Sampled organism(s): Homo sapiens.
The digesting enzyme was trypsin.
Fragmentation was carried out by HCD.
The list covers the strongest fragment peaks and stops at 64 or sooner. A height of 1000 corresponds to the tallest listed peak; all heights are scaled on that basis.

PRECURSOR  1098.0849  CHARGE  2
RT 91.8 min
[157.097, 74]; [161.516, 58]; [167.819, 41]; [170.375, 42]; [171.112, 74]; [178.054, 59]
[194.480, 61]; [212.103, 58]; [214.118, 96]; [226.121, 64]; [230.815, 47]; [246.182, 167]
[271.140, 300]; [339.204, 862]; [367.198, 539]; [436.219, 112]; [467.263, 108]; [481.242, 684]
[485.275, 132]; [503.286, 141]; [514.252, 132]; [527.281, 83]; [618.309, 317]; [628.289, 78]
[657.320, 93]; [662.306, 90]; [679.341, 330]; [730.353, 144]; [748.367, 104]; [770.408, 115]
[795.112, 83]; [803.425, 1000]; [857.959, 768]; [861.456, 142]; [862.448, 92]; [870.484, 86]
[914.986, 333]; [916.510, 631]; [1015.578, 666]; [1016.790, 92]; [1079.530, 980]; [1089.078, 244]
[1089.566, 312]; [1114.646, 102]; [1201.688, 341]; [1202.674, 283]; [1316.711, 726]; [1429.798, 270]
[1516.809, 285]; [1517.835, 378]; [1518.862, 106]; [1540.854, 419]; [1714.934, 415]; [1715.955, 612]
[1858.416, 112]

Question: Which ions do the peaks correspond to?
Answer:
y2 246.182
y4 503.286
y5 618.309
y7 803.425
y8 916.510
y9 1015.578
y10 1114.646
y11 1201.688
y12 1316.711
y13 1429.798
y14 1516.809
y16 1714.934
y16²⁺ 857.959
y17²⁺ 914.986
b4 367.198
b5 481.242
b7 679.341
y4-H2O 485.275
b7-NH3 662.306
b8-H2O 748.367
b9-H2O 861.456
a4 339.204
parent-H2O²⁺ 1089.078
parent-NH3²⁺ 1089.566
int. VG 157.097
int. IG 171.112
int. NP 212.103
int. VN 214.118
int. GVN 271.140
int. PTSID 514.252

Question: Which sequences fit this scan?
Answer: (-17.03)-QVGVNPTSIDSVVIGKDQEVK
Match confidence: 99%